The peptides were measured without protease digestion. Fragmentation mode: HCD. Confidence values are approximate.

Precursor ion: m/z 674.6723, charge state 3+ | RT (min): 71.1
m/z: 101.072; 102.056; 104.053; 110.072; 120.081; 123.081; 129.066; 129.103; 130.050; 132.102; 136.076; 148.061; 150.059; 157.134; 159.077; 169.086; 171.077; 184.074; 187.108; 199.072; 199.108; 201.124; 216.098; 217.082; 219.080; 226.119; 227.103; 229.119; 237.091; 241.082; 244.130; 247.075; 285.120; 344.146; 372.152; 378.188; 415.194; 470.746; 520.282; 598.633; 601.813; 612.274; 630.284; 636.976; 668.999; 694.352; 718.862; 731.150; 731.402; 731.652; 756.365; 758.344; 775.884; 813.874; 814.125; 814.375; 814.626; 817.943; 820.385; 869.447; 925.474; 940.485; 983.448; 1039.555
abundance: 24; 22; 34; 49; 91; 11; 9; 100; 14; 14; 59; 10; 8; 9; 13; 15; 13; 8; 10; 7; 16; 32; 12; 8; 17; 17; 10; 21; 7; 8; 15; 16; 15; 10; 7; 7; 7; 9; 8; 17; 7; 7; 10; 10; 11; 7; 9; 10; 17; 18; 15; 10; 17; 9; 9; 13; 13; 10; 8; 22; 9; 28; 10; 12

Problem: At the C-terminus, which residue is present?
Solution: E (glutamate).

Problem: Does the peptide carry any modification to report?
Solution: None to report.

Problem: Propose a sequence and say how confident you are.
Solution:
1. LDDKNSFYVALERVSHE (99%)

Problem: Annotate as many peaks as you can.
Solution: 148.061 = y1, 285.120 = y2, 372.152 = y3, 756.365 = y6, 869.447 = y7, 940.485 = y8, 470.746 = y8 2+, 1039.555 = y9, 520.282 = y9 2+, 601.813 = y10 2+, 718.862 = y12 2+, 775.884 = y13 2+, 598.633 = y15 3+, 636.976 = y16 3+, 229.119 = b2, 344.146 = b3, 820.385 = b7, 983.448 = b8, 130.050 = y1-H2O, 201.124 = a2, 668.999 = precursor-NH3 3+, 187.108 = internal VS, 244.130 = internal DK, 102.056 = E immonium, 110.072 = H immonium, 120.081 = F immonium, 136.076 = Y immonium